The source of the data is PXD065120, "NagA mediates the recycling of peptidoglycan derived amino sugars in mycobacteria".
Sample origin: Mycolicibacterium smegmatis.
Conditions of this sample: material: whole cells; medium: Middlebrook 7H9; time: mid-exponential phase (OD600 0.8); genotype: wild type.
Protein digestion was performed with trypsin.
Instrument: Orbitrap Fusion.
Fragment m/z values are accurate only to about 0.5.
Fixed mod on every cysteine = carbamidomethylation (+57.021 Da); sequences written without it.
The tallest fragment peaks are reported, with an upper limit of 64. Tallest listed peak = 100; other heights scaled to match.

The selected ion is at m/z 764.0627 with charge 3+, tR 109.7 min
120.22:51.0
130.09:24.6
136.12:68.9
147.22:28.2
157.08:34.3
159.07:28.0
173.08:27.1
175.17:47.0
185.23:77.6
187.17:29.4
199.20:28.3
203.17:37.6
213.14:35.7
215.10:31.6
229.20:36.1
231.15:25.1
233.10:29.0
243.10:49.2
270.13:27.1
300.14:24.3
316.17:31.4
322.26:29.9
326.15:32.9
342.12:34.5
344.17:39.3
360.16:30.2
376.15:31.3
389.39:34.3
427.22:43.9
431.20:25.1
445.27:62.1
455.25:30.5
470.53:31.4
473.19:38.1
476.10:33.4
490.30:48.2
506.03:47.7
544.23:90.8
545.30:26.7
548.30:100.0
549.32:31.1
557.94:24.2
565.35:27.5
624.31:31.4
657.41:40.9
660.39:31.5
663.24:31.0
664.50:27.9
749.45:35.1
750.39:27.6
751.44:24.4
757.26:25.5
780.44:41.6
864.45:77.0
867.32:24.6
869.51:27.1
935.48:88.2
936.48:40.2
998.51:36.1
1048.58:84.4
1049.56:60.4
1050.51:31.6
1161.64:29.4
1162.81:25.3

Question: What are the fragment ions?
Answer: {"130.09": "y1-NH3+", "147.22": "y1+", "175.17": "a2+", "203.17": "b2+", "316.17": "b3+", "389.39": "y3+", "427.22": "b4-H2O+", "445.27": "b4+", "490.30": "y4+", "544.23": "b5+", "545.30": "b5+ isotope", "565.35": "b10++", "657.41": "b6+", "749.45": "y6+", "864.45": "y7+", "869.51": "b8-H2O+", "935.48": "y8+", "936.48": "y8+ isotope", "998.51": "b9-H2O+", "1048.58": "y9+", "1049.56": "y9+ isotope", "1161.64": "y10+", "1162.81": "y10+ isotope"}

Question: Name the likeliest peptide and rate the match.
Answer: {"SDIEVIETELILADMQTLEK": "99%"}

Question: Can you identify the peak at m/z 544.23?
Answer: At m/z 544.23 the ion is b5+, which denotes the first 5 residues (SDIEV), charge 1+.

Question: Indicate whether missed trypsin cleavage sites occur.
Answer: Missed sites: 0.

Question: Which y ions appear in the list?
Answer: y1, y3, y4, y6, y7, y8, y9 and y10.